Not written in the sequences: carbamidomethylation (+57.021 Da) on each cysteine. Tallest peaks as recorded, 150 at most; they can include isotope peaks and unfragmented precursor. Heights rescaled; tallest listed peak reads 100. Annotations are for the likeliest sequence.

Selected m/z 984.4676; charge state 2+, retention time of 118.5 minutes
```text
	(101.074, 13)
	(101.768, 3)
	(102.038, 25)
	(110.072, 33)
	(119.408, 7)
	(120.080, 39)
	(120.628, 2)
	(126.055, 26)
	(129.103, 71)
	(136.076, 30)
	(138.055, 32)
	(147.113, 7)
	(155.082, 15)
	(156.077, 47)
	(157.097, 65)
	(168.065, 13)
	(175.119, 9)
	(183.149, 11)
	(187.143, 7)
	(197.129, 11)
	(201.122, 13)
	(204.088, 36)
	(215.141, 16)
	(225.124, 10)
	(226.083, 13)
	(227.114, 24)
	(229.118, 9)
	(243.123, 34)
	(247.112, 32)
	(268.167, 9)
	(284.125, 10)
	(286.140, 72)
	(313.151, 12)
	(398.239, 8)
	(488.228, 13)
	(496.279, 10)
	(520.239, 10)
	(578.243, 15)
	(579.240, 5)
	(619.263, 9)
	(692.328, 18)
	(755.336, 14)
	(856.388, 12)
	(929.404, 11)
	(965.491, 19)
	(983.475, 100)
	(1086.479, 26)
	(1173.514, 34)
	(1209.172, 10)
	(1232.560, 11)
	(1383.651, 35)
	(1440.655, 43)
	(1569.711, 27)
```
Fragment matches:
mz,ion
156.077,y1
227.114,y2
755.336,y6
856.388,y7
1086.479,y9
1173.514,y10
1383.651,y12
692.328,y12++
1440.655,y13
1569.711,y14
157.097,b2
286.140,b3
965.491,b10-H2O
129.103,a2
155.082,int. GP
201.122,int. LS
229.118,int. VE
284.125,int. EGP
110.072,imm H
Top candidate: GVEIEGPLSTETNWDIAH
ID confidence: very high
Modified residues: none; Precursor mass error: -3.3 ppm; Bonds covered: 11 of 17; Observed mass: 1966.921 Da; Stretches of unproven order: G1-V2, P7-L8, T10-E11, N13-I16

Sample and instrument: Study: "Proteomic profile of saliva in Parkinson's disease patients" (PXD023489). Sample origin: Homo sapiens. Conditions of this sample: material: saliva. The protease used was trypsin. Acquisition was done on Q Exactive.